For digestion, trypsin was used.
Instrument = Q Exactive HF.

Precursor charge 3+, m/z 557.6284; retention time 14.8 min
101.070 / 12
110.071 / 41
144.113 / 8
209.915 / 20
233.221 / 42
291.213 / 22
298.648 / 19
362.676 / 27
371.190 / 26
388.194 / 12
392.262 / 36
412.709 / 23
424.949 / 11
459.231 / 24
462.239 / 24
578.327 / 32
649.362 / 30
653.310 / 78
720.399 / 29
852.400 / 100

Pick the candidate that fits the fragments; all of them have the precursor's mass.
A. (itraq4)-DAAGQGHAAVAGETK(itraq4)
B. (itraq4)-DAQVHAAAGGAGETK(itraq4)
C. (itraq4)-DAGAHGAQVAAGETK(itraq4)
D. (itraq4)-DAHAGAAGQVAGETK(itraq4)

Select C ((itraq4)-DAGAHGAQVAAGETK(itraq4)). b and y ions matched to peaks: 6 for A, 5 for B, 11 for C and 5 for D.

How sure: 99%
Peak assignments:
291.213	y1 +K(itraq4)
392.262	y2 +T
578.327	y4 +GE
649.362	y5 +A
720.399	y6 +A
388.194	b3 +(itraq4)-DAG
459.231	b4 +A
298.648	b5^2 +H
653.310	b6 +G
362.676	b7^2 +A
852.400	b8 +Q
101.070	imm Q
110.071	imm H